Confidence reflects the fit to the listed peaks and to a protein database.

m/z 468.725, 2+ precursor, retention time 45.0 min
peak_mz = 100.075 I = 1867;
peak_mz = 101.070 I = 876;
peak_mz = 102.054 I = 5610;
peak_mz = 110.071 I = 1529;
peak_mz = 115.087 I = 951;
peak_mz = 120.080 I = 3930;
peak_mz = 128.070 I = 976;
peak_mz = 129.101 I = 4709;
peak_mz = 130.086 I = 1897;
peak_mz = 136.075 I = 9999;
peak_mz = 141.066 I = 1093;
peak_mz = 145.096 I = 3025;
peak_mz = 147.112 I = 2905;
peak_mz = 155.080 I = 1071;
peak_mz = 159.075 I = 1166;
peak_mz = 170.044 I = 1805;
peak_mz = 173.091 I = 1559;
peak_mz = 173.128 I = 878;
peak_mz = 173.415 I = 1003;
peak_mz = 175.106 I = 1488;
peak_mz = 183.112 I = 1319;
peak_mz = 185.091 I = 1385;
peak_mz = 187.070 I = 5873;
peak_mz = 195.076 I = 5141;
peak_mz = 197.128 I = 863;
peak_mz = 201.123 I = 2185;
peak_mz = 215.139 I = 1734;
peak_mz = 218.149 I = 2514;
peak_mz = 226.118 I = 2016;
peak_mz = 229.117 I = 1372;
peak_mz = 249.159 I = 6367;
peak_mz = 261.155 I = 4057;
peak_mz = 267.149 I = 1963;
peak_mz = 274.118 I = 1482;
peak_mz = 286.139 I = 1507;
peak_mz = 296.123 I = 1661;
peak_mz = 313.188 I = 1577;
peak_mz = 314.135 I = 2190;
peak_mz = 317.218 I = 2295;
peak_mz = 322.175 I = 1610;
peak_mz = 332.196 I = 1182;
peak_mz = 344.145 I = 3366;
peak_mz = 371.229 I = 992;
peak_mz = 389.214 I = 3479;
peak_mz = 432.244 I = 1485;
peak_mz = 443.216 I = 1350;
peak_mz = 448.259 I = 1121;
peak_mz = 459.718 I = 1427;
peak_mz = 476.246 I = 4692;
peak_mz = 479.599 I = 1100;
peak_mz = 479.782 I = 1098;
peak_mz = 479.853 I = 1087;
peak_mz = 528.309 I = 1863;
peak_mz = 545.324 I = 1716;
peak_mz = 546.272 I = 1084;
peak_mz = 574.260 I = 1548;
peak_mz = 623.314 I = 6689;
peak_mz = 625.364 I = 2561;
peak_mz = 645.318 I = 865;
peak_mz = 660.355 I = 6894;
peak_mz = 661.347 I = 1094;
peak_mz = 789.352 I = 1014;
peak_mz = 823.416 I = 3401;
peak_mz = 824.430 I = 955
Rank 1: (fo)-VGEFSGANK
Assignment confidence: highly likely
PTMs: formylation on the N-terminus
Formula: C40H61N11O15
Monoisotopic mass: 935.4349 Da
Share of listed intensity explained: 34%
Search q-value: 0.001
Precursor neutral mass: 935.435 Da
Annotated peaks:
623.314: y(6)
102.054: Imm-E
129.101: y(1)-H2O
476.246: y(5)
261.155: y(2)
120.080: Imm-F
389.214: y(4)
147.112: y(1)
314.135: b(3)
130.086: y(1)-NH3
100.075: a(1)
296.123: b(3)-H2O
286.139: a(3)
459.718: prec-H2O 2+
185.091: b(2)
332.196: y(3)
128.070: b(1)

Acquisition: Species: Mus musculus. Protease: trypsin. The instrument used was Orbitrap Fusion.